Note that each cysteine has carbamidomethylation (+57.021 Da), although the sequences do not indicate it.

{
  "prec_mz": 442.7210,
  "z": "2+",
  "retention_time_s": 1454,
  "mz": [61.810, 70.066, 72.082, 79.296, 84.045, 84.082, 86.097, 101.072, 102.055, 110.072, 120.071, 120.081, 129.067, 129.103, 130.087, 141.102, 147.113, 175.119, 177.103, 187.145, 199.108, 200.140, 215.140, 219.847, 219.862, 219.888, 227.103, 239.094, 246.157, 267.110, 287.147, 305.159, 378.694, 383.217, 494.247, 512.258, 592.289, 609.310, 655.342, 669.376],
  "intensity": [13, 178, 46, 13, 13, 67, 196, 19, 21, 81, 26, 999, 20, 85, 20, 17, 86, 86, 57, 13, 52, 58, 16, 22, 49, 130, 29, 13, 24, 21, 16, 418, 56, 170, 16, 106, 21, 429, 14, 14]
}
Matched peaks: 175.119 = y1 +R; 246.157 = y2 +A; 383.217 = y3 +H; 512.258 = y4 +E; 609.310 = y5 +P; 305.159 = y5++; 378.694 = y6++ +F; 129.067 = b2 +AG; 494.247 = y4-H2O; 592.289 = y5-NH3; 101.072 = a2; 199.108 = PE-CO internal; 227.103 = PE internal; 267.110 = EH internal; 70.066 = imm P; 84.045 = imm E-H2O; 102.055 = imm E; 110.072 = imm H; 120.081 = imm F
Candidates: {"AGFPEHAR": "99%"}
Chemical formula: C39H57N13O11 | Bonds covered: 6 of 7 | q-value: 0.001

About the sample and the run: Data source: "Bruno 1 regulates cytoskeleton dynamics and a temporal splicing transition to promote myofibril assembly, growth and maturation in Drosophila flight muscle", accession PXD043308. The biological source of the sample is Drosophila melanogaster. Digestion was done with trypsin. MS instrument: Q Exactive HF | fragmentation: HCD.